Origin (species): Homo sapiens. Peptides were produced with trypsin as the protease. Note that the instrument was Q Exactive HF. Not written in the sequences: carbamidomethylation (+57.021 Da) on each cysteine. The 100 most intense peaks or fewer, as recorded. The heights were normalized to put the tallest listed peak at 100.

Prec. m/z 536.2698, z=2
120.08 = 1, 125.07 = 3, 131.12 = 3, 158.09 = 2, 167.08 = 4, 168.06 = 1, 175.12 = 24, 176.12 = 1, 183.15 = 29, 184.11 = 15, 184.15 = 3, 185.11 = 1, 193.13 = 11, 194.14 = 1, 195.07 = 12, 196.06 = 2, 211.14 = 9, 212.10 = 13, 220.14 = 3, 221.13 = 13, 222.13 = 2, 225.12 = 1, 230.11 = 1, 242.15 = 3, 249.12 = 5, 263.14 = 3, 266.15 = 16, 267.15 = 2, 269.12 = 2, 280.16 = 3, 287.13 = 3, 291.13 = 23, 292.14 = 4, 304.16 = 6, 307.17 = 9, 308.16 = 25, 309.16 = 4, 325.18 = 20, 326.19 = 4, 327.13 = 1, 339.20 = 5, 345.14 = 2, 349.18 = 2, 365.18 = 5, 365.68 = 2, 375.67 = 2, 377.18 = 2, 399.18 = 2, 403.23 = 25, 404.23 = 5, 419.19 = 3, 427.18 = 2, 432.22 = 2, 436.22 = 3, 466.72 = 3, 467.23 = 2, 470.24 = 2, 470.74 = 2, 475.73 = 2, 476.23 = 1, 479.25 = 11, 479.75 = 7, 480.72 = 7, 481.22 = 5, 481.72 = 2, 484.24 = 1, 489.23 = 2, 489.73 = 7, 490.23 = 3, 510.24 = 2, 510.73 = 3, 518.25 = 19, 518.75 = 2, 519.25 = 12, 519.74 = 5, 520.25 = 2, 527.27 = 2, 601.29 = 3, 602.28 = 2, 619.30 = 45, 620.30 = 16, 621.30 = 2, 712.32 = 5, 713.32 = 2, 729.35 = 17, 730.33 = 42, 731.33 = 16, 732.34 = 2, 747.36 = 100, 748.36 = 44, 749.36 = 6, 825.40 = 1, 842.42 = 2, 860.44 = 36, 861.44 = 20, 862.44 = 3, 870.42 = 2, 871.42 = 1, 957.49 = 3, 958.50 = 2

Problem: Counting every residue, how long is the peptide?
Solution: 9 residues.

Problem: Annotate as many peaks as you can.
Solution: {"175.12": "y1 +R", "304.16": "y2 +E", "403.23": "y3 +V", "518.25": "y4 +D", "619.30": "y5 +T", "747.36": "y6 +Q", "860.44": "y7 +I", "957.49": "y8 +P", "479.25": "y8++", "212.10": "b2 +NP", "325.18": "b3 +I", "158.09": "y1-NH3", "287.13": "y2-NH3", "601.29": "y5-H2O", "729.35": "y6-H2O", "730.33": "y6-NH3", "365.18": "y6-H2O++", "470.24": "y8-H2O++", "470.74": "y8-NH3++", "195.07": "b2-NH3", "307.17": "b3-H2O", "308.16": "b3-NH3", "436.22": "b4-NH3", "184.11": "a2", "527.27": "parent-H2O++", "183.15": "internal-PI-CO", "211.14": "internal-PI", "230.11": "internal-QT", "242.15": "internal-IQ", "327.13": "internal-QTD-H2O", "339.20": "internal-PIQ", "345.14": "internal-QTD", "176.12": "y1 13C", "184.15": "internal-PI-CO 13C", "185.11": "a2 13C", "309.16": "b3-NH3 13C", "326.19": "b3 13C", "365.68": "y6-H2O++ 13C", "404.23": "y3 13C", "479.75": "y8++ 13C", "620.30": "y5 13C", "621.30": "y5 13C2", "731.33": "y6-NH3 13C", "732.34": "y6-NH3 13C2", "748.36": "y6 13C", "749.36": "y6 13C2", "861.44": "y7 13C", "862.44": "y7 13C2", "958.50": "y8 13C"}

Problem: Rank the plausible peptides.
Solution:
* NPIQTDVER 90%

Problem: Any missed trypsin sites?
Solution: None present.

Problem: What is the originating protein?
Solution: Laminin subunit alpha-3 (LAMA3, Q16787), residues 2307 to 2315.